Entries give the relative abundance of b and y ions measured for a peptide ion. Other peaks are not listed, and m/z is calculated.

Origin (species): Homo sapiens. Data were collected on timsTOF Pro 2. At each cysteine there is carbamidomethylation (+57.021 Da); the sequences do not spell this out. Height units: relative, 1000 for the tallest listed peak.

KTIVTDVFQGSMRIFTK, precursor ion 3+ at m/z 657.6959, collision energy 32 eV
230.150 / 256 b2
248.160 / 360 y2
343.234 / 341 b3
379.226 / 368 b7++
442.302 / 234 b4
470.258 / 215 y8++
508.313 / 215 y4
534.287 / 297 y9++
543.350 / 172 b5
607.821 / 406 y10++
657.355 / 153 y11++
658.377 / 1000 b6
664.414 / 136 y5
714.869 / 362 y12++
732.387 / 234 b13++
757.445 / 436 b7
765.393 / 270 y13++
788.929 / 286 b14++
795.455 / 134 y6
814.927 / 471 y14++
871.469 / 409 y15++
882.487 / 106 y7
904.514 / 221 b8
912.987 / 305 b16++
921.993 / 559 y16++
939.508 / 330 y8
1032.572 / 177 b9
1067.567 / 406 y9
1089.594 / 289 b10
1214.635 / 281 y10
1313.703 / 188 y11
1529.778 / 204 y13

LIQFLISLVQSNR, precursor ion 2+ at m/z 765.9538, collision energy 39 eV
289.162 / 154 y2
355.234 / 166 b3
376.194 / 352 y3
502.302 / 117 b4
504.252 / 230 y4
603.321 / 582 y5
615.386 / 223 b5
716.405 / 239 y6
728.471 / 122 b6
803.437 / 1000 y7
815.503 / 125 b7
916.521 / 232 y8
1027.655 / 135 b9
1029.605 / 264 y9
1176.674 / 73 y10
1304.732 / 76 y11
1417.816 / 201 y12

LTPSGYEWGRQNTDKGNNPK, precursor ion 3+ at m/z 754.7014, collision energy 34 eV
399.224 / 56 b4
494.246 / 462 y9++
636.326 / 711 y11++
657.368 / 230 y6
664.837 / 137 y12++
757.877 / 227 y13++
822.398 / 336 y14++
903.930 / 241 y15++
932.440 / 213 y16++
975.956 / 319 y17++
1024.483 / 1000 y18++
1075.006 / 196 y19++
1115.544 / 25 y10
1275.612 / 177 b11

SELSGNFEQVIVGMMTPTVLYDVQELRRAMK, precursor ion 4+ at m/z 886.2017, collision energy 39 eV
417.198 / 877 b4
565.827 / 792 y9++
588.262 / 746 b6
704.872 / 646 y11++
735.331 / 631 b7
761.414 / 708 y12++
774.477 / 700 y6
864.373 / 338 b8
909.998 / 669 y15++
960.522 / 846 y16++
992.432 / 600 b9
1026.042 / 931 y17++
1091.500 / 808 b10
1091.563 / 77 y18++
1120.073 / 1000 y19++
1169.608 / 469 y20++
1204.584 / 508 b11
1226.150 / 454 y21++
1339.713 / 485 y23++
1360.674 / 438 b13
1491.715 / 608 b14

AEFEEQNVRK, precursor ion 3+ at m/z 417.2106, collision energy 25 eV
322.696 / 566 y5++
387.217 / 809 y6++
402.282 / 1000 y3
451.738 / 613 y7++
516.325 / 457 y4
525.272 / 676 y8++
552.259 / 705 b9++
589.794 / 647 y9++
644.384 / 162 y5
773.426 / 786 y6
902.469 / 561 y7

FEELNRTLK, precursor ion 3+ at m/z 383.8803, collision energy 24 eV
277.118 / 402 b2
372.740 / 1000 y6++
437.261 / 876 y7++
501.783 / 935 y8++
631.389 / 604 y5
744.473 / 456 y6
789.389 / 290 b6
873.515 / 698 y7

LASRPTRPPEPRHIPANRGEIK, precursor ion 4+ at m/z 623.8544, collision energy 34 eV
391.735 / 1000 b7++
553.309 / 503 b10++
679.886 / 697 b12++
694.399 / 640 y12++
782.463 / 474 b7
787.442 / 337 y7
855.974 / 646 y15++
884.495 / 434 y8
976.569 / 394 b9

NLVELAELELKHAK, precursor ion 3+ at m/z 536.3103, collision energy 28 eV
327.203 / 313 b3
355.209 / 243 y3
456.245 / 140 b4
483.304 / 201 y4
484.282 / 553 y8++
519.801 / 405 y9++
569.329 / 221 b5
576.343 / 592 y10++
596.388 / 268 y5
640.864 / 1000 y11++
690.398 / 896 y12++
695.390 / 168 b12++
725.430 / 288 y6
730.909 / 224 b13++
746.940 / 235 y13++
838.515 / 274 y7
967.557 / 262 y8
1038.594 / 134 y9
1151.678 / 251 y10
1389.774 / 207 b12

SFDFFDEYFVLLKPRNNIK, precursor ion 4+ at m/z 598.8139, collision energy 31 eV
350.135 / 700 b3
374.240 / 508 y3
548.353 / 838 y9++
597.888 / 562 y10++
644.271 / 385 b5
671.422 / 854 y11++
741.437 / 731 y6
752.954 / 1000 y12++
869.532 / 208 y7
874.988 / 954 y14++

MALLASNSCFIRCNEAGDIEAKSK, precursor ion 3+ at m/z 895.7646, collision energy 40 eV
316.169 / 854 b3
500.290 / 969 b5
869.433 / 423 y15++
918.489 / 938 y9
1049.986 / 1000 y18++
1129.020 / 308 y20++